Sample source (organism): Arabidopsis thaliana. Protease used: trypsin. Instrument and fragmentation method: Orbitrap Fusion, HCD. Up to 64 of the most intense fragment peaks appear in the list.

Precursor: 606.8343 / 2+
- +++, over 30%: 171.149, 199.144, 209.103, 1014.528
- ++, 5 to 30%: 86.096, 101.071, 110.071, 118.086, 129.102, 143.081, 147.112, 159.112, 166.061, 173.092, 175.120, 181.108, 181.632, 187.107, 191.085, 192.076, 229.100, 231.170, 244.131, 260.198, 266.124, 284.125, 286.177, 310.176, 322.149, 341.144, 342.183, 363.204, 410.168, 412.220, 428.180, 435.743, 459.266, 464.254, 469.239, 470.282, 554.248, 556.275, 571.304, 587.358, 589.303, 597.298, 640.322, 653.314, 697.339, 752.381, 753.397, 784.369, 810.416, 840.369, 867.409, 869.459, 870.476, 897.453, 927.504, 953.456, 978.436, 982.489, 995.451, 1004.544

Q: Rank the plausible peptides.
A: VVSGPGEKPMIV, 0.99

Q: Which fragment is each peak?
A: 118.086 is y1 +V, 231.170 is y2 +I, 459.266 is y4 +PM, 587.358 is y5 +K, 870.476 is y8 +PGE, 435.743 is y8 2+, 927.504 is y9 +G, 464.254 is y9 2+, 1014.528 is y10 +S, 199.144 is b2 +VV, 286.177 is b3 +S, 982.489 is b10, 171.149 is a2, 244.131 is internal-VSG, 284.125 is internal-PGE, 341.144 is internal-GPGE, 342.183 is internal-PMI, 412.220 is internal-PGEK, 470.282 is internal-KPMI, 86.096 is L/I immonium

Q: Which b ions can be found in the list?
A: b2, b3 and b10.